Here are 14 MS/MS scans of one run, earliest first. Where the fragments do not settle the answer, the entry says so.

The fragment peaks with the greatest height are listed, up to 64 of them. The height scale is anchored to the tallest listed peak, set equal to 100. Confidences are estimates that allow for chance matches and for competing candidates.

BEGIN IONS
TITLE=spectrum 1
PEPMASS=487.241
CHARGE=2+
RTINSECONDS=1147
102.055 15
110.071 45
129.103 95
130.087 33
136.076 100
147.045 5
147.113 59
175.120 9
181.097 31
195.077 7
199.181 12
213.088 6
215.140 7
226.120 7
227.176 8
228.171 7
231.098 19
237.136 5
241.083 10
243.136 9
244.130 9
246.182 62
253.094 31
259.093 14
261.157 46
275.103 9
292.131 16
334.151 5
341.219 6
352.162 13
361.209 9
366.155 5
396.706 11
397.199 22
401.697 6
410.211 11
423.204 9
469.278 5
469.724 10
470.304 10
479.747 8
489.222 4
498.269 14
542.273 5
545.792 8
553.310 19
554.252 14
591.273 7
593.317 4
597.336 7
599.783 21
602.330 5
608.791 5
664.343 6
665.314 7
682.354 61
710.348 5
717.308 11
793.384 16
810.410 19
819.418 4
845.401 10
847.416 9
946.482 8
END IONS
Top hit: YQESYRK
Reliability: 0.80
Matched peaks: 102.055: E immonium; 129.103: y1-18; 130.087: y1-17; 136.076: Y immonium; 147.113: y1; 275.103: b2-17; 292.131: b2; 396.706: y6-18^2; 397.199: y6-17^2; 553.310: y4; 664.343: y5-18; 682.354: y5; 793.384: y6-17; 810.410: y6

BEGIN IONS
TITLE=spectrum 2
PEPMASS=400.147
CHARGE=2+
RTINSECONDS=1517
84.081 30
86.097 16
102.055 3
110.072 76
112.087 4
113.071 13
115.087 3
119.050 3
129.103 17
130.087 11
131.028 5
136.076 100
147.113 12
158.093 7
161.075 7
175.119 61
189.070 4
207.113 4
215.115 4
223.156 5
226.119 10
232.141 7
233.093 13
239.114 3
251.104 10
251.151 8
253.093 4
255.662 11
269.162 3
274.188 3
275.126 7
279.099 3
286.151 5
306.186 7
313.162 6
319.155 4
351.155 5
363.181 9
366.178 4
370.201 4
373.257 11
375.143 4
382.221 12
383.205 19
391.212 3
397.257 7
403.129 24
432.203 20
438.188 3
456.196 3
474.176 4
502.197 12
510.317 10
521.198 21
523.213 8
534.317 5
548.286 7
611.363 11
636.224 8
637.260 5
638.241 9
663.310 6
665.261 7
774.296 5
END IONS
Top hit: no peptide assigned

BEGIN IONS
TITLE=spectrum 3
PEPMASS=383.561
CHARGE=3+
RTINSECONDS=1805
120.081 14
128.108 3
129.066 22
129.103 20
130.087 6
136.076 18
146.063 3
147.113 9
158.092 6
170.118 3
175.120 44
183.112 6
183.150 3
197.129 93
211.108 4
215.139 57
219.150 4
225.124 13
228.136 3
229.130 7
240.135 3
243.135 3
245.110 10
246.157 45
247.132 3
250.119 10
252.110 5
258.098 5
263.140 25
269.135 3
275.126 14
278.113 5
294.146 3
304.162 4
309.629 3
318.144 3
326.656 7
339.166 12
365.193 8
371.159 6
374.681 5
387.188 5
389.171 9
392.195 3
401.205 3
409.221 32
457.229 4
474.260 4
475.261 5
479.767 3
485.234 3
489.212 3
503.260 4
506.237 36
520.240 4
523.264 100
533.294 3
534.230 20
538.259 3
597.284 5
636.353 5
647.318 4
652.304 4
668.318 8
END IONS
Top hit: no peptide assigned

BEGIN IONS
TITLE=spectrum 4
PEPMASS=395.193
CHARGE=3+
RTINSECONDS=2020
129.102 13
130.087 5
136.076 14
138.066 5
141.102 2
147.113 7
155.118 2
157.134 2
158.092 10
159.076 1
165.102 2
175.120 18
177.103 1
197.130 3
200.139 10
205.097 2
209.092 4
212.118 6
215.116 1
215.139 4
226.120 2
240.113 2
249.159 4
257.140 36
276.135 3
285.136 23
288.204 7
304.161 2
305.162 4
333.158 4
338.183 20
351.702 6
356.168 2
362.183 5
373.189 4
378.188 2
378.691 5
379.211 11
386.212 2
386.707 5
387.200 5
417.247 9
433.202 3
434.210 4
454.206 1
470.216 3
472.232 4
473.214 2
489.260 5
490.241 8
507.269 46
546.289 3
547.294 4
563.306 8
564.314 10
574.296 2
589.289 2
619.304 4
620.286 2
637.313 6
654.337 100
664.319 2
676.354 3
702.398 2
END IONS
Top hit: no reliable match

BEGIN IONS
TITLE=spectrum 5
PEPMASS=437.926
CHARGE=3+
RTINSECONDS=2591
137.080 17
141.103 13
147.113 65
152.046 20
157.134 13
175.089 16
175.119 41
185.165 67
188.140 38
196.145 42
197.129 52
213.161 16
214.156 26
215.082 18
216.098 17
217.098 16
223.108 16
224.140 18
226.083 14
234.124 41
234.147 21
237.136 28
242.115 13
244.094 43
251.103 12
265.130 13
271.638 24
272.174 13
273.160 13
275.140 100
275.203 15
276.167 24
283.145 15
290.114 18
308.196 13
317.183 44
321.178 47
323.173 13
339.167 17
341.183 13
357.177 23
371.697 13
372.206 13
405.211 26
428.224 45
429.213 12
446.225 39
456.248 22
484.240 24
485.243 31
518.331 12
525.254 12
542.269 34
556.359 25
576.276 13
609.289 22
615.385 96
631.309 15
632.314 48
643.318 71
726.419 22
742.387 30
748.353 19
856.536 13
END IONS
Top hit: LVNELQPGSVKK
Reliability: 0.90
Modifications: none | Theoretical neutral mass: 1310.7558 Da | Protein: Calponin-homology (CH) domain-containing protein (101735683, A0A8R2AJV9) | Order taken from the database: L1-V2, N3-E4, L5-Q6, G8-K11
Matched peaks: 147.113: y1; 185.165: a2; 213.161: b2; 308.196: y6^2; 456.248: b4; 518.331: y5; 615.385: y6; 726.419: y7-17; 856.536: y8

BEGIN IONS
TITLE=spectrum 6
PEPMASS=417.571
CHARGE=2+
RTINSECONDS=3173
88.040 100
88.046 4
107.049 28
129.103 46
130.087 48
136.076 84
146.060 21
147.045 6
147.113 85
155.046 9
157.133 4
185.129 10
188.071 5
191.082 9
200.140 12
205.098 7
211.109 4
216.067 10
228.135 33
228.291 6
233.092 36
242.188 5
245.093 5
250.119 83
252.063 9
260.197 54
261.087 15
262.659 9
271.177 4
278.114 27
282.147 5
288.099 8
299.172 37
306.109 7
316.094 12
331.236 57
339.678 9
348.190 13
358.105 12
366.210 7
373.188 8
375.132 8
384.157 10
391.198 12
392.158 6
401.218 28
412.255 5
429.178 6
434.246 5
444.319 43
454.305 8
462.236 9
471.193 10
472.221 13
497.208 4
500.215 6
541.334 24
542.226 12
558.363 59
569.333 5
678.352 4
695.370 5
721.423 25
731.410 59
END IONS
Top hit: unidentified
Part of the spectrum fits: NYNLALK (2+, m/z 418.24): 147.113: y1; 260.197: y2; 278.114: b2; 331.236: y3; 392.158: b3; 444.319: y4; 558.363: y5; 721.423: y6

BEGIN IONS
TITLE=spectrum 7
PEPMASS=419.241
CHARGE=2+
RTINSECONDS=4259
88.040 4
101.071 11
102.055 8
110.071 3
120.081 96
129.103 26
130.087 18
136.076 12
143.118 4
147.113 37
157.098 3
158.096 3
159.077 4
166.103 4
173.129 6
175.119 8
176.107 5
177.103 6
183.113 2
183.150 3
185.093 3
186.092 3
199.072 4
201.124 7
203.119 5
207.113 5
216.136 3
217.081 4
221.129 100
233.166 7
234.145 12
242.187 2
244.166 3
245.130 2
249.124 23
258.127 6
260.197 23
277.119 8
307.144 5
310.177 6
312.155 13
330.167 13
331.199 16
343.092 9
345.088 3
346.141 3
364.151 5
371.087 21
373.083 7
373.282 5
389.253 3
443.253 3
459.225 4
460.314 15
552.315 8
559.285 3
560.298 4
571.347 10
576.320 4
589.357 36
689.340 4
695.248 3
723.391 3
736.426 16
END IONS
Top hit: TFESLLK
Reliability: 0.98
Modifications: none | Theoretical neutral mass: 836.4644 Da | Protein: Renin receptor (101742360, A0A8R2DM78) | Order taken from the database: none
Matched peaks: 102.055: E immonium; 120.081: F immonium; 129.103: y1-18; 130.087: y1-17; 147.113: y1; 173.129: int SL-28; 183.113: int SL-18; 199.072: int ES-18; 201.124: int SL; 217.081: int ES; 221.129: a2; 242.187: y2-18; 249.124: b2; 260.197: y2; 277.119: int FE; 312.155: int ESL-18; 330.167: int ESL; 346.141: int FES-18; 364.151: int FES; 373.282: y3; 443.253: int ESLL; 460.314: y4; 571.347: y5-18; 589.357: y5; 736.426: y6

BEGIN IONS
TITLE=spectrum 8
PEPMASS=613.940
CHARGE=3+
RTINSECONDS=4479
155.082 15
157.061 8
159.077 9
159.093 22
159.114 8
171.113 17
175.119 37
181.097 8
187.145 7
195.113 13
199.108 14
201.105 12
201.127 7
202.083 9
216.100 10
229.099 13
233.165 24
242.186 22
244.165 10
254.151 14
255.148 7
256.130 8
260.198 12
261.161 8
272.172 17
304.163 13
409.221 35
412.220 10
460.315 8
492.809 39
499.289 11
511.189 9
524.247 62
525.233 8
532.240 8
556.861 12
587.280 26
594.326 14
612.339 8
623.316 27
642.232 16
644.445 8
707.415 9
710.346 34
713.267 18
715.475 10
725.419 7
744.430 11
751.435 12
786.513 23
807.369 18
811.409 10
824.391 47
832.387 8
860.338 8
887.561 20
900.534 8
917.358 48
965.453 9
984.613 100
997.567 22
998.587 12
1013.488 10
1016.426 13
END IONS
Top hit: unidentified
Part of the spectrum fits: IKPTAAALSLIK (2+, m/z 613.40): 242.186: b2; 260.198: y2; 460.315: y4; 715.475: y7; 786.513: y8; 887.561: y9; 984.613: y10

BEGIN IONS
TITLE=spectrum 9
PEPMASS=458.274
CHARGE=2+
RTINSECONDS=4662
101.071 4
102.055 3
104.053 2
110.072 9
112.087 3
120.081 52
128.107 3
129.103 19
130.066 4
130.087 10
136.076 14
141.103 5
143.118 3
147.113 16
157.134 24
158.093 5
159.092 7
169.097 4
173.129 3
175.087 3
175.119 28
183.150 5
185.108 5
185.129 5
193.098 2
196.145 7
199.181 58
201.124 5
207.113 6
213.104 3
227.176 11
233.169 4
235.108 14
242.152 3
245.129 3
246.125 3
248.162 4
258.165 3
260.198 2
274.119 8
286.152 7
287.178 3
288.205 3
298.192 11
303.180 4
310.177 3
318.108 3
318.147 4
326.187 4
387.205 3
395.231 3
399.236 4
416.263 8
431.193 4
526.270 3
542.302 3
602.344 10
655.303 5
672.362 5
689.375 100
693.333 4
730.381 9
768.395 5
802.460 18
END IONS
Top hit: IISWLQR
Reliability: 0.98
Modifications: none | Theoretical neutral mass: 914.5338 Da | Protein: Epsilon-class glutathione transferase (gste, B0LB16) | Order taken from the database: none
Matched peaks: 101.071: Q immonium; 112.087: R-17 immonium; 158.093: y1-17; 159.092: W immonium; 173.129: int IS-28; 175.119: y1; 199.181: a2; 201.124: int IS; 227.176: b2; 242.152: int LQ; 246.125: int SW-28; 274.119: int SW; 286.152: y2-17; 303.180: y2; 387.205: int ISW; 399.236: y3-17; 416.263: y3; 602.344: y4; 689.375: y5; 802.460: y6

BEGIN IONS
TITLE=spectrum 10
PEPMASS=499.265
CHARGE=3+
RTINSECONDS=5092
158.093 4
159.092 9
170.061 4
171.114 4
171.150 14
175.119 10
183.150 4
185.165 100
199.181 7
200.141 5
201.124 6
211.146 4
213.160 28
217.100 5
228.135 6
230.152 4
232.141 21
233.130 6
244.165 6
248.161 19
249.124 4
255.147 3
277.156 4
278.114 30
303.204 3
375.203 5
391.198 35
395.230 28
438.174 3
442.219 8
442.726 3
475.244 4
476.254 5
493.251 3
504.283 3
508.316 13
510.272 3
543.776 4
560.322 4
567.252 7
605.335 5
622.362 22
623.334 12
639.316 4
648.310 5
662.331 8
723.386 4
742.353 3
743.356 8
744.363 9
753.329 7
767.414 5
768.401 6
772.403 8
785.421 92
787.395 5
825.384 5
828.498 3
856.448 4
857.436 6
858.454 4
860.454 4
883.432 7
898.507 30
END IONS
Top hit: no confident match

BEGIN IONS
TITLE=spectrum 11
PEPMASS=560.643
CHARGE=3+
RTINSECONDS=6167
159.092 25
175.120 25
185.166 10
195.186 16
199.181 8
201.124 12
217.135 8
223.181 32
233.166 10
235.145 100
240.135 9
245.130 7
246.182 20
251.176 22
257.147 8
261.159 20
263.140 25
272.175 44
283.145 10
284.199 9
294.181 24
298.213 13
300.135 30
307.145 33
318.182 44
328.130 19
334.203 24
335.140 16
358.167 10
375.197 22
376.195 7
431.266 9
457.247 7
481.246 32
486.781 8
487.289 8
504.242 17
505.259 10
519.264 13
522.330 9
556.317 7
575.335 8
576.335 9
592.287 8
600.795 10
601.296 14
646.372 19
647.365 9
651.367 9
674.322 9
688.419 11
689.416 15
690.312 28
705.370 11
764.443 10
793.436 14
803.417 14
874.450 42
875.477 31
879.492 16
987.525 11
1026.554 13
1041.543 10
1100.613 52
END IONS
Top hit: VAFYQLAAEKLAEAR
Reliability: 0.25
Matched peaks: 175.120: y1; 318.182: b3; 375.197: y3; 481.246: b4

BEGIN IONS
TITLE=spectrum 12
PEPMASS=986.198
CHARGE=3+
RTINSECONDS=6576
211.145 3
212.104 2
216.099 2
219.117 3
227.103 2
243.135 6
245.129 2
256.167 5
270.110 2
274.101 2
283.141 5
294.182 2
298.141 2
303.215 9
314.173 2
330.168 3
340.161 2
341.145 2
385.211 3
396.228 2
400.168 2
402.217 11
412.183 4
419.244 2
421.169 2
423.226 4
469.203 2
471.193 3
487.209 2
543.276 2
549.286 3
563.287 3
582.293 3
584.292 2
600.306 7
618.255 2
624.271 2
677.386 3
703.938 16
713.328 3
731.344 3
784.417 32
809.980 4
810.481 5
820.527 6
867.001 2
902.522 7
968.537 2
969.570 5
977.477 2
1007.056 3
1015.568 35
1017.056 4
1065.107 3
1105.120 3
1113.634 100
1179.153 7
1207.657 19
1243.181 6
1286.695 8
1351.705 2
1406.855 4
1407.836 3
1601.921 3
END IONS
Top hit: AALEAAGM(+15.99)PVPEANPDAVFLRPPLPIQR
Reliability: 0.90
Modifications: oxidation on M8 | Theoretical neutral mass: 2955.5640 Da | Order taken from the database: A1-L3, A5-M8, P11-E12, P15-D16, A17-R28
Matched peaks: 211.145: int PL; 212.104: int NP; 227.103: int PE; 243.135: int LE; 256.167: b3; 283.141: int ANP; 294.182: int PVP; 298.141: int PEA; 314.173: int ALE; 385.211: b4; 412.183: int PEAN; 423.226: int PVPE; 703.938: y12^2; 713.328: b8-18; 731.344: b8; 809.980: y14^2; 810.481: y14^2 13C; 867.001: y15^2; 902.522: y16^2; 1007.056: y18-17^2; 1015.568: y18^2; 1065.107: y19^2; 1105.120: y20-17^2; 1113.634: y20^2; 1286.695: y24^2; 1601.921: y14-17

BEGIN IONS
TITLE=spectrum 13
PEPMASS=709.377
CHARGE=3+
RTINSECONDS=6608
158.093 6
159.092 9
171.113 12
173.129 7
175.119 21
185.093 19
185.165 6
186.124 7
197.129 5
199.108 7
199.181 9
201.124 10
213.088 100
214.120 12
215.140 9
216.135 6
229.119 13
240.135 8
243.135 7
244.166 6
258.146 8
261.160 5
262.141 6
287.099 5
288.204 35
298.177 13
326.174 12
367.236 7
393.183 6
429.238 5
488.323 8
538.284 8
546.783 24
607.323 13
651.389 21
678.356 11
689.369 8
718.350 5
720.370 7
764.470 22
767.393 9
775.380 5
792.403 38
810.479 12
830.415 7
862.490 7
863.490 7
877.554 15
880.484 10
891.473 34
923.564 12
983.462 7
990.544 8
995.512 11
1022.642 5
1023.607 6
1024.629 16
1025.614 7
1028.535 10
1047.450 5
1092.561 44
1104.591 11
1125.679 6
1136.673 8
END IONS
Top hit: LEKDDASNQTFLLYSLLR
Reliability: 0.99
Modifications: none | Theoretical neutral mass: 2125.1055 Da | Protein: mannose-6-phosphate isomerase (101739279, A0A8R2AK72) | Order taken from the database: L1-E2, K3-Q9, S15-L16
Matched peaks: 158.093: y1-17; 175.119: y1; 215.140: a2; 243.135: b2; 288.204: y2; 488.323: y4; 651.389: y5; 764.470: y6; 877.554: y7; 1024.629: y8; 1125.679: y9

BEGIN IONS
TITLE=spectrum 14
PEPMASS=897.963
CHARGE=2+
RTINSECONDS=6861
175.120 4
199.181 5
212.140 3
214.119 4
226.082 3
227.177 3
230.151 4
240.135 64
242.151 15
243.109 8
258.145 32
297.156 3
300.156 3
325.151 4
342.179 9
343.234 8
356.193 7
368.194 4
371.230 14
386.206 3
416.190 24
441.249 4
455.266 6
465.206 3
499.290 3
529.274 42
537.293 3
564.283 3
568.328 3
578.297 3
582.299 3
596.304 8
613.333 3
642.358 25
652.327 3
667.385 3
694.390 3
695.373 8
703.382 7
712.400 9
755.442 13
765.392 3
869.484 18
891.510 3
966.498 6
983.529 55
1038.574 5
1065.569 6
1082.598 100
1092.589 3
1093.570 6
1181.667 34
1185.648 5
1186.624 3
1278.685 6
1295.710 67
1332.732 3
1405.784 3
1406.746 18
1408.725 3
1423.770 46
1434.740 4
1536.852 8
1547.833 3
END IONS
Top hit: GEIYFFFYQQLLAR
Reliability: 0.60
Matched peaks: 175.120: y1; 300.156: b3; 891.510: y7; 1038.574: y8; 1185.648: y9

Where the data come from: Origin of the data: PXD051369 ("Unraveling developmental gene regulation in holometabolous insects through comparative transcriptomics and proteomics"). In terms of species, the sample is from Bombyx mori. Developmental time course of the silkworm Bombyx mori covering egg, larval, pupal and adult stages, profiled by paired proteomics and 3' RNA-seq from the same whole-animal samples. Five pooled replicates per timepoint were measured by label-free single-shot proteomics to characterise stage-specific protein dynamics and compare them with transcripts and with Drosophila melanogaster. Sample details: material: whole animal; time: pupa, day 3 post-pupation; stage: pupa. The proteins had been digested by trypsin. The peptide ions were fragmented by HCD; the mass spectrometer was Orbitrap Exploris 480.